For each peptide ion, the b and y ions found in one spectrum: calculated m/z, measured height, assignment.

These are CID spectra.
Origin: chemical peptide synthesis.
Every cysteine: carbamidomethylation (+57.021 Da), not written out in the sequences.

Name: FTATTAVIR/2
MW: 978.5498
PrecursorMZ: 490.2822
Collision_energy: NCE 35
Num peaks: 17
175.119 40 y1
249.123 410 b2
288.203 80 y2
320.160 20 b3
366.224 10 y7^2+
387.271 120 y3
416.748 20 y8^2+
421.208 100 b4
458.309 220 y4
522.256 50 b5
559.356 240 y5
593.293 50 b6
660.404 280 y6
692.361 20 b7
731.441 999 y7
805.445 30 b8
832.489 60 y8

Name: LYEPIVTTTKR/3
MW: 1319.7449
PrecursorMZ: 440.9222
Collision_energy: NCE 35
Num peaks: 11
277.155 170 b2
303.214 10 y2
353.216 10 y6^2+
406.197 50 b3
409.758 10 y7^2+
458.285 390 y8^2+
505.309 20 y4
522.806 999 y9^2+
604.338 250 y10^2+
606.357 30 y5
705.425 10 y6

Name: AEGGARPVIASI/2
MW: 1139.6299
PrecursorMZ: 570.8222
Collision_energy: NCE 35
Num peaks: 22
201.087 50 b2
219.134 190 y2
258.108 20 b3
290.171 100 y3
386.167 20 b5
403.255 50 y4
426.240 50 b9^2+
442.272 80 y9^2+
461.759 190 b10^2+
470.782 40 y10^2+
505.275 999 b11^2+
535.304 20 y11^2+
542.268 140 b6
599.376 110 y6
738.389 160 b8
755.477 40 y7
826.515 20 y8
851.473 450 b9
883.536 70 y9
922.510 559 b10
940.557 110 y10
1009.543 90 b11

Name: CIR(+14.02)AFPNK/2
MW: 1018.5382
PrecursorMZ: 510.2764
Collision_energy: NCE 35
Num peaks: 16
147.113 20 y1
261.156 30 y2
274.122 20 b2
331.676 20 b5^2+
358.208 260 y3
380.202 90 b6^2+
430.261 30 y7^2+
437.224 30 b7^2+
444.239 70 b3
505.277 10 y4
515.276 20 b4
576.314 20 y5
662.344 999 b5
746.431 40 y6
759.397 40 b6
873.440 320 b7